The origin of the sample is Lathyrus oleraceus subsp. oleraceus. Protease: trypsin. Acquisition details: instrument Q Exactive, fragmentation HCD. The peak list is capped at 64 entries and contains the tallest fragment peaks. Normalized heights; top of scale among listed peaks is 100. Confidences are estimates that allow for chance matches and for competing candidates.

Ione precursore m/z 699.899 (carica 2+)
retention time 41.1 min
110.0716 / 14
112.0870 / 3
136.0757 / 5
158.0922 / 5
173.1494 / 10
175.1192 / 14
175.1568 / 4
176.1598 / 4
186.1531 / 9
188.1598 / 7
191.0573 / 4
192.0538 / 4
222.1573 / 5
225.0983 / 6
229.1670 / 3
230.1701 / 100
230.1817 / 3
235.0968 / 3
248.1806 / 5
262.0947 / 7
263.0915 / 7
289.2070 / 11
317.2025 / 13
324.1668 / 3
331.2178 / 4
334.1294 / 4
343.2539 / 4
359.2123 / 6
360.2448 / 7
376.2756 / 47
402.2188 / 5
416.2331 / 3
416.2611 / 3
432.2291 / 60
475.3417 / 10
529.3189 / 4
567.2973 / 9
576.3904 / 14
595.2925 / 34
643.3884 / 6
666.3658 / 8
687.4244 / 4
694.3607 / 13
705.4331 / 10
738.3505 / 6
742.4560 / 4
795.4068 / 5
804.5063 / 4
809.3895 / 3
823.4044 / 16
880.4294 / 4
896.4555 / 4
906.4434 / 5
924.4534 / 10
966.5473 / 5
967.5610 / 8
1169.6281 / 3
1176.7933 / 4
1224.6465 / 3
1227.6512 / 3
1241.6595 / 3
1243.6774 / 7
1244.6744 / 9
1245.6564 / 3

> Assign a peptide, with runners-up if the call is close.
(tmt)-SDYVETVK(tmt)
Estimated confidence: 99%

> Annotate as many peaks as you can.
tag ion at 230.1701, b2 at 432.2291, y1 at 376.2756, b3 at 595.2925, b5 at 823.4044, y3 at 576.3904, b4 at 694.3607, b1 at 317.2025, a1 at 289.2070, y2 at 475.3417, y4 at 705.4331, b6 at 924.4534, a3 at 567.2973, a4 at 666.3658, y6 at 967.5610, b6-H2O at 906.4434, immonium Y at 136.0757, a5 at 795.4068, a6 at 896.4555, y4-H2O at 687.4244, y5 at 804.5063

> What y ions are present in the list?
y1, y2, y3, y4, y5 and y6.

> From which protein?
Tocopherol cyclase (KIW84_050747, A0A9D5ACW0, Pisum sativum), residues 220 to 227.

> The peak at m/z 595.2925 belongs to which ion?
The m/z 595.2925 peak is b3, meaning the first 3 residues (SDY), charge 1+.